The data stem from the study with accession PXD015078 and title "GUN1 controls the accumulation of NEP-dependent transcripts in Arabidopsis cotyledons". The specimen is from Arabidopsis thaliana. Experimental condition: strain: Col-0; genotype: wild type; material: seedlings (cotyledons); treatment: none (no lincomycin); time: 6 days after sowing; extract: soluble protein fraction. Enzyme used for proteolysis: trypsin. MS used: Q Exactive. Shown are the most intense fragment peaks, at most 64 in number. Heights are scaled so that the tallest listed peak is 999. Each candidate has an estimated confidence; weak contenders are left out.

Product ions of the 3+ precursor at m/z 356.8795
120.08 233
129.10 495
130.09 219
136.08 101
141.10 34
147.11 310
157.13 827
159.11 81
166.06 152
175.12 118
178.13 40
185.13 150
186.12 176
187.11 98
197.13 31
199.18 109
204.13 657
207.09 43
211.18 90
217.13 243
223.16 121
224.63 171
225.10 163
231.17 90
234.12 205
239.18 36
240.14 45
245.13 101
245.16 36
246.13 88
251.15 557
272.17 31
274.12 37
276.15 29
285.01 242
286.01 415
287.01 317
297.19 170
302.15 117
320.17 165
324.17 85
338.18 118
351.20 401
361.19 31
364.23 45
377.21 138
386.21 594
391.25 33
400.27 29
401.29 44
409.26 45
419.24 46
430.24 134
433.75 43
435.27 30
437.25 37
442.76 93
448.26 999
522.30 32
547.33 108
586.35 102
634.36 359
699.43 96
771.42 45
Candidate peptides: {"ALLHSVPFGK": "99%"}
Formula: C51H81N13O12 | Monoisotopic mass: 1067.6128 Da | Precursor error: +3.6 ppm | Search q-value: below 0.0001 | Observed mass: 1067.617 Da | Residues whose order the peaks leave open: A1-L2
Peak identities:
m/z 448.26: y4
m/z 157.13: a2
m/z 204.13: y2
m/z 386.21: y7++
m/z 251.15: int LH
m/z 129.10: y1-H2O
m/z 351.20: y3
m/z 634.36: y6
m/z 147.11: y1
m/z 217.13: int PF-CO
m/z 120.08: imm F
m/z 130.09: y1-NH3
m/z 186.12: y2-H2O
m/z 224.63: y4++
m/z 225.10: int HS
m/z 185.13: b2
m/z 377.21: y7-H2O++
m/z 430.24: y4-H2O
m/z 223.16: int LH-CO
m/z 338.18: int LHS
m/z 302.15: int PFG
m/z 547.33: y5
m/z 245.13: int PF
m/z 187.11: y2-NH3
m/z 442.76: y8++
m/z 324.17: int HSV
m/z 364.23: int LLH
m/z 771.42: y7
m/z 207.09: int HS-H2O
m/z 433.75: y8-H2O++
m/z 437.25: int LHSV
m/z 522.30: b5
m/z 197.13: int VP
m/z 435.27: b4